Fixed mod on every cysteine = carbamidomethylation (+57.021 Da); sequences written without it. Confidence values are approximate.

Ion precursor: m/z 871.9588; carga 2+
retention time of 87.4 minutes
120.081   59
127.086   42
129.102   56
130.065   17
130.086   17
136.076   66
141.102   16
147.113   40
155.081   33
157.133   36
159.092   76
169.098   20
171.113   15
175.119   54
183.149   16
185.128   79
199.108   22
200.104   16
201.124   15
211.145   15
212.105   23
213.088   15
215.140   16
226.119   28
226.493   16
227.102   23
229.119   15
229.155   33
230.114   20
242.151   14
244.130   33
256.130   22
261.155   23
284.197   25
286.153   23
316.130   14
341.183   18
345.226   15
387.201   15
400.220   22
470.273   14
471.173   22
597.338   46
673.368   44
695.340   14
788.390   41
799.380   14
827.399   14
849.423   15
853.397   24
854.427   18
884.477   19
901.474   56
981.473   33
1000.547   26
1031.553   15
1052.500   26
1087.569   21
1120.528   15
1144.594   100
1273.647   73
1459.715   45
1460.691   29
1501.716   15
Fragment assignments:
y1 +R 175.119
y3 +GI 345.226
y6 +AQE 673.368
y7 +D 788.390
y8 +L 901.474
y9 +V 1000.547
y10 +S 1087.569
y11 +G 1144.594
y12 +E 1273.647
y13 +W 1459.715
b2 +AL 185.128
b3 +V 284.197
b4 +W 470.273
a2 157.133
GSV-H2O internal 226.119
GSV internal 244.130
immonium W 159.092
Best candidate: ALVWEGSVLDAQEGIR 99%
Modified residues: none
Formula: C77H123N21O25
Calculated mass: 1741.8999 Da
Intensity explained: 41%
Cleavages seen: 11 of 15
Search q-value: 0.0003
Protein: Citrate synthase (CIT1, A0ABP0CKD0)
Position in protein: 85-100
Stretches of unproven order: A1-L2, A11-E13, G14-I15

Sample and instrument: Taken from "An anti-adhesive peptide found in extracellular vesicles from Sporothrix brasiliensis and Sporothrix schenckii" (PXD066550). Sample from Sporothrix sp. EVs lyophilized, bead-lysed in 8 M urea, reduced (DTT), alkylated (iodoacetamide), trypsin-digested, stage-tip desalted; nanoLC C18 90-min gradient on Orbitrap Exploris 480, DDA with HCD. Digested with trypsin. The measurements used Orbitrap Exploris 480 as the mass spectrometer and HCD for fragmentation.